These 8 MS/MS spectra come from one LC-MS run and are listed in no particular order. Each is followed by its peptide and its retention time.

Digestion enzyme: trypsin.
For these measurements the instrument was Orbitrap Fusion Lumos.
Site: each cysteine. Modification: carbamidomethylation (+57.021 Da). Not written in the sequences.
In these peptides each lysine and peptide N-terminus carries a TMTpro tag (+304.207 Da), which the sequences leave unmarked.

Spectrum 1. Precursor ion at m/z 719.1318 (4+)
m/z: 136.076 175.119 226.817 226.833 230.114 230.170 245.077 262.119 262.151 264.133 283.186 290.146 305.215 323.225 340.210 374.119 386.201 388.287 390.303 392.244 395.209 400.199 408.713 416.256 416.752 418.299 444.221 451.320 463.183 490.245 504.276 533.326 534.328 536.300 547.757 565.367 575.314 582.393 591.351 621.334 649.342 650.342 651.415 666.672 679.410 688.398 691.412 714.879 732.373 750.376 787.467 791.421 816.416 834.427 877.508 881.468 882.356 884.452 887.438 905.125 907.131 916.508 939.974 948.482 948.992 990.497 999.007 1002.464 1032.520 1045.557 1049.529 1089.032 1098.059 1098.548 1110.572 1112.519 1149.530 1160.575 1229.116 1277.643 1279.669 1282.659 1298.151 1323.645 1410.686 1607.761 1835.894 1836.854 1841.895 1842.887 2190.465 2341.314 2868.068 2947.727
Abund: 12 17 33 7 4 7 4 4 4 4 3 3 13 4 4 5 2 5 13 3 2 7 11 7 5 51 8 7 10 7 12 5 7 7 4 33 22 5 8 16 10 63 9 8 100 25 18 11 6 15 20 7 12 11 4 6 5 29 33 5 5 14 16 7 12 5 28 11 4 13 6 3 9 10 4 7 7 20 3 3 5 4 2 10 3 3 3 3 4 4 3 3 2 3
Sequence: IFNPTTQGEKFDHEGEFIR (confidence 99%)
Peak identities: 679.41 b3+; 418.30 b1+; 887.44 y7+; 565.37 b2+; 884.45 y12++; 999.01 y14++; 175.12 y1+; 621.33 y5+; 939.97 y13-NH3++; 750.38 y6+; 390.30 a1+; 305.22 whole tag; 948.99 y13++ isotope; 1002.46 y8+; 714.88 precursor-NH3++++; 463.18 int(EGEF); 651.42 a3+; 1098.06 y16++; 444.22 y7++; 948.48 y13++; 1149.53 y9+; 791.42 y10++; 732.37 y16+++; 1049.53 y15++; 990.50 y14-NH3++; 877.51 b5+; 262.12 int(FN); 230.11 int(TQ)
Further peaks fit a co-eluting peptide: SSGNPSYDEEVLATIDR [z=3] - 290.15 y2+; 504.28 y4+; 536.30 b3+; 575.31 y5+; 650.34 b4+; 688.40 y6+; 787.47 y7+; 834.43 b6+; 916.51 y8+; 1045.56 y9+; 1112.52 b8+; 1160.58 y10+; 1323.65 y11+
Elution time: 69.7 minutes

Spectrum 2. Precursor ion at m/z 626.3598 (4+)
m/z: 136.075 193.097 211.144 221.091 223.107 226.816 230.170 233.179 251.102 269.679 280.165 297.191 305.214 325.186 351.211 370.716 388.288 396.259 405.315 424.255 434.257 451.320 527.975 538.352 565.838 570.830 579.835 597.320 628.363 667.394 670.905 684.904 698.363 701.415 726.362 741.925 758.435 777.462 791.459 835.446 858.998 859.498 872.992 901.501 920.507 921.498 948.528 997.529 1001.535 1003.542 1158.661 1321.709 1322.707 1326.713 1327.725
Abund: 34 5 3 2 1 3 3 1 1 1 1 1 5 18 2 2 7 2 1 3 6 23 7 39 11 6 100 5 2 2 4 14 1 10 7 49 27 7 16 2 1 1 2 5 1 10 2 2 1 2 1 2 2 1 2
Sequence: EYEKPLNVYGYSK (confidence 99%)
Peak identities: 579.84 b4++; 741.93 b7++; 538.35 y2+; 136.08 imm. Y; 758.44 y4+; 451.32 y1+; 325.19 int(PLN); 791.46 b8++; 684.90 b6++; 701.42 y3+; 921.50 y5+; 726.36 b3+; 434.26 b1+; 570.83 b4-H2O++; 305.21 whole tag; 597.32 b2+; 901.50 b10++; 193.10 int(YG-CO); 211.14 int(PL); 424.26 int(PLNV); 628.36 b5++; 1003.54 y6-NH3+; 221.09 int(YG); 872.99 b9++; 1327.73 y9-NH3+; 370.72 y4-H2O++; 351.21 y3++; 698.36 a3+; 269.68 y2++; 251.10 int(YS); 223.11 int(YS-CO); 1158.66 b4+
Elution time: 64.8 minutes

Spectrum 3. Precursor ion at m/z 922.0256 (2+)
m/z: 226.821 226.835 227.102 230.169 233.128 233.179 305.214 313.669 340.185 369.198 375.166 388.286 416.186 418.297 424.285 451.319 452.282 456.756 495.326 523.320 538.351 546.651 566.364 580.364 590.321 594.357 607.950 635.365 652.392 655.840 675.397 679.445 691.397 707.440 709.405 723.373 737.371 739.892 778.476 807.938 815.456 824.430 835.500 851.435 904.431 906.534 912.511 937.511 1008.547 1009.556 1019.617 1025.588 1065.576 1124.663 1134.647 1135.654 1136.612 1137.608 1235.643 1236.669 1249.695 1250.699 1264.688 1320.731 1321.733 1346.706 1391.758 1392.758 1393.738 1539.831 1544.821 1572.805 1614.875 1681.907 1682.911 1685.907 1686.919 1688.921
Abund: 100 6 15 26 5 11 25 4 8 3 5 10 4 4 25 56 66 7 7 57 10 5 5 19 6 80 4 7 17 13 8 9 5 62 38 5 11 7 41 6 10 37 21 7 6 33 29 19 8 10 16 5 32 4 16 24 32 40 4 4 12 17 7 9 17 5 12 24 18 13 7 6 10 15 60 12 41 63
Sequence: FAALAGAIDEEK (confidence 99%)
Peak identities: 594.36 b3+; 452.28 b1+; 707.44 b4+; 523.32 b2+; 451.32 y1+; 778.48 b5+; 1137.61 y8+ isotope; 709.41 y3+; 824.43 y4+; 906.53 b7+; 1136.61 y8+; 1065.58 y7+; 305.21 whole tag; 424.29 a1+; 835.50 b6+; 580.36 y2+; 937.51 y5+; 1250.70 y9+ isotope; 1019.62 b8+; 1134.65 b9+; 1249.70 y9+; 1391.76 y11+; 679.45 a4+; 1320.73 y10+; 1008.55 y6+; 495.33 a2+; 566.36 a3+; 691.40 y3-H2O+
Elution time: 82.4 minutes

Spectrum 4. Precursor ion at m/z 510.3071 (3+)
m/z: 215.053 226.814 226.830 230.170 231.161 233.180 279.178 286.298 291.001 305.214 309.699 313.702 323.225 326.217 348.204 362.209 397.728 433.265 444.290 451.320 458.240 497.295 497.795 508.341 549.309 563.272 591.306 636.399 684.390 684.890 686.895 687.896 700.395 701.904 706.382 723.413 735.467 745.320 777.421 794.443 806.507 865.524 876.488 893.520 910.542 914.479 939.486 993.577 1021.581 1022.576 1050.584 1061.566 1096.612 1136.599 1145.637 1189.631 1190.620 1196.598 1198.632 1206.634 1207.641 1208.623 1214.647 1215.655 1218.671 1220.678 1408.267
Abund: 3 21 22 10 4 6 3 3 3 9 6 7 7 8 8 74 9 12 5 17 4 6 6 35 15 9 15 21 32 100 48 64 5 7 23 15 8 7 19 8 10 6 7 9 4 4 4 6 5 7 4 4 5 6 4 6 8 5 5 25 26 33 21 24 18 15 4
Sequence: RFDAVQGK (confidence 99%)
Peak identities: 362.21 b3++; 508.34 y2+; 706.38 b3-NH3+; 636.40 y3+; 777.42 b4-NH3+; 451.32 y1+; 723.41 b3+; 806.51 y5+; 893.52 b5+; 397.73 b4++; 305.21 whole tag; 735.47 y4+; 794.44 b4+; 876.49 b5-NH3+; 1022.58 b6+ isotope; 865.52 a5+; 993.58 a6+; 1021.58 b6+; 1050.58 y7-H2O+; 231.16 b1++; 1061.57 b7-NH3+
Elution time: 45.4 minutes

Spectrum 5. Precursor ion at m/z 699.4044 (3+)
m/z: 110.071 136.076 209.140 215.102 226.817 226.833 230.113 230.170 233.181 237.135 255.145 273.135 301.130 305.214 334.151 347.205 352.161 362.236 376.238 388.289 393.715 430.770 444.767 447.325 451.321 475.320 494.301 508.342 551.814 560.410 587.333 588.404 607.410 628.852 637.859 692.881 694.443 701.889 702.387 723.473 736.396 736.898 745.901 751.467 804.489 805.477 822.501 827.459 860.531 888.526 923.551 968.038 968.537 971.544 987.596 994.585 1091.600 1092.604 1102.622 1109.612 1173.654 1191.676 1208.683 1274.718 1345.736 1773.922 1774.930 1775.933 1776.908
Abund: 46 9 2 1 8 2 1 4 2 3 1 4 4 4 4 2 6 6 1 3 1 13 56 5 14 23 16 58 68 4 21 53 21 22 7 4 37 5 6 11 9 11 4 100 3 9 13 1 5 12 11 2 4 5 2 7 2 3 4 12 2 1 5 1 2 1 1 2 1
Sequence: GIIYHVDATQSVGK (confidence 99%)
Peak identities: 751.47 b4+; 551.81 b7++; 508.34 y2+; 444.77 b5++; 588.40 b3+; 110.07 imm. H; 694.44 y4+; 475.32 b2+; 628.85 b9-H2O++; 587.33 b8++; 607.41 y3+; 494.30 b6++; 451.32 y1+; 822.50 y5+; 1109.61 y8+; 888.53 b5+; 736.90 b11-H2O++ isotope; 923.55 y6+; 723.47 a4+; 805.48 y5-NH3+; 136.08 imm. Y; 736.40 b11-H2O++; 994.59 y7+; 637.86 b9++; 702.39 b10++ isotope; 362.24 b1+; 352.16 int(HVD); 447.33 a2+; 1208.68 y9+; 701.89 b10++; 860.53 a5+; 305.21 whole tag; 745.90 y11-H2O++; 301.13 int(YH); 273.14 int(YH-CO); 560.41 a3+; 692.88 b10-H2O++; 1102.62 b7+; 804.49 y5-H2O+; 237.14 int(HV); 987.60 b6+; 209.14 int(HV-CO); 1091.60 y8-H2O+; 1173.65 b8+; 1345.74 y10+; 215.10 int(VD); 230.11 int(TQ); 1274.72 b9+
Elution time: 59.8 minutes

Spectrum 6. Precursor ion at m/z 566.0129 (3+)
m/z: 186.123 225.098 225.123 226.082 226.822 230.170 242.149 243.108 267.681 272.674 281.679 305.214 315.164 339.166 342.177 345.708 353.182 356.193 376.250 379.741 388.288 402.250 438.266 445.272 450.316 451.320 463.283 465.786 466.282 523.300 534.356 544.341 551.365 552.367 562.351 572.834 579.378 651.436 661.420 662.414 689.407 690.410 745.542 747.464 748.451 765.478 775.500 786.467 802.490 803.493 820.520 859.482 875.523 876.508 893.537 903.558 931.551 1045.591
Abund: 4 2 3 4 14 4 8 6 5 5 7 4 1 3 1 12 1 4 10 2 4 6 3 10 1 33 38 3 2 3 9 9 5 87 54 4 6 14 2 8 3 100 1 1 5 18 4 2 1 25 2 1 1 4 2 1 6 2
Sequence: ASVQLQNVTK (confidence 99%)
Peak identities: 690.41 b4+; 552.37 y2+; 562.35 b3+; 463.28 b2+; 451.32 y1+; 803.49 b5+; 765.48 y4+; 651.44 y3+; 445.27 b2-H2O+; 376.25 b1+; 534.36 a3+; 544.34 b3-H2O+; 242.15 int(QL); 662.41 a4+; 931.55 b6+; 243.11 int(QN); 267.68 y2-H2O++; 748.45 y4-NH3+; 876.51 y5-NH3+; 305.21 whole tag; 356.19 int(LQN); 775.50 a5+; 438.27 y5-H2O++; 893.54 y5+; 1045.59 b7+; 786.47 b5-NH3+; 342.18 int(QNV); 875.52 y5-H2O+; 315.16 int(SVQ); 747.46 y4-H2O+; 903.56 a6+
Elution time: 56.3 minutes

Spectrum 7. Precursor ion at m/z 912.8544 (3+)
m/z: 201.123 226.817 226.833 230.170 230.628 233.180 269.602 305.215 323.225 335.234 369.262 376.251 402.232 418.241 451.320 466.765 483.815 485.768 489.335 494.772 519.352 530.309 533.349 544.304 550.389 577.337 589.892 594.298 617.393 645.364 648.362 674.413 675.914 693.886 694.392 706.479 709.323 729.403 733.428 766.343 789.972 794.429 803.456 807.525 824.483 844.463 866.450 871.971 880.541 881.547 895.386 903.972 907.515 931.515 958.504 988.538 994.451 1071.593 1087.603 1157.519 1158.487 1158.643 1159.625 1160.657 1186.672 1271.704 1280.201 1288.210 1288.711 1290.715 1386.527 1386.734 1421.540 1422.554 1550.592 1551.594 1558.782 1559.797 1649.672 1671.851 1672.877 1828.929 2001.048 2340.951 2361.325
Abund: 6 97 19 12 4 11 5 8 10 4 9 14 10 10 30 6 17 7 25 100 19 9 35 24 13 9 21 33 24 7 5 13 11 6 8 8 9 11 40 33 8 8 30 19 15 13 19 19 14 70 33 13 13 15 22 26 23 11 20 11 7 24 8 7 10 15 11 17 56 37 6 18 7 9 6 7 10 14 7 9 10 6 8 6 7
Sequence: KTAGVLGDDLSLNAQQVSGVR (confidence 99%)
Peak identities: 733.43 b9++; 533.35 b5++; 958.50 y9+; 589.89 b6++; 1386.73 y13+; 483.82 b4++; 824.48 b11-H2O++; 1271.70 y12+; 1559.80 y15+ isotope; 844.46 y8+; 675.91 b8++; 1071.59 y10+; 418.24 y4+; 1558.78 y15+; 1671.85 y16+; 369.26 b1++; 789.97 b10++; 305.22 whole tag; 645.36 y6+
Elution time: 69.0 minutes

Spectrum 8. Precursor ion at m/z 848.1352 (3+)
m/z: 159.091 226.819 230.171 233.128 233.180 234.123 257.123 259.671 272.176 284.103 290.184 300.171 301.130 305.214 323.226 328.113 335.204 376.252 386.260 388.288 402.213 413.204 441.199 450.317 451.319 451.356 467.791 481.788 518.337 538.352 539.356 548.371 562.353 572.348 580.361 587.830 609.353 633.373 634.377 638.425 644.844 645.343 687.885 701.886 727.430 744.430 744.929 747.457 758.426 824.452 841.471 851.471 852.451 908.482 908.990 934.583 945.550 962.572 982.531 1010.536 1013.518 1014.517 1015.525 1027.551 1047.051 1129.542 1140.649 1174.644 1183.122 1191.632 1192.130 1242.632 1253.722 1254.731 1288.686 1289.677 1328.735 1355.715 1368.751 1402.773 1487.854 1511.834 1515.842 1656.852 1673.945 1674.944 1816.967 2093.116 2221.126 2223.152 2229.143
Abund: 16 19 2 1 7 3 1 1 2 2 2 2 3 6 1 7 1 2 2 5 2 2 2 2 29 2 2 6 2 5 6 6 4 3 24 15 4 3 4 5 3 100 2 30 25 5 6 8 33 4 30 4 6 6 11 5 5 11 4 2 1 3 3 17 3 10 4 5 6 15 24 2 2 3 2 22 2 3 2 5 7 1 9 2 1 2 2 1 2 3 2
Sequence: GRAPLYPDDILWNFEK (confidence 99%)
Peak identities: 645.34 b9++; 758.43 b11++; 701.89 b10++; 841.47 y4+; 451.32 y1+; 727.43 y3+; 580.36 y2+; 1289.68 b9+; 1027.55 y5+; 159.09 imm. W; 587.83 b8++; 908.99 b13++ isotope; 962.57 b6+; 1515.84 b11+; 1487.85 a11+; 328.11 int(PDD); 481.79 b6++; 305.21 whole tag; 908.48 b13++; 1402.77 b10+; 1174.64 b8+; 945.55 b6-NH3+; 934.58 a6+; 851.47 b12++; 562.35 y2-H2O+; 824.45 y4-NH3+; 572.35 b3-NH3+; 301.13 int(WN); 1254.73 y7+ isotope; 1253.72 y7+; 441.20 int(PDDI); 300.17 int(LW); 272.18 int(LW-CO); 518.34 b2+; 1368.75 y8+; 1010.54 y5-NH3+; 259.67 b2++; 335.20 b4-NH3++
Elution time: 85.7 minutes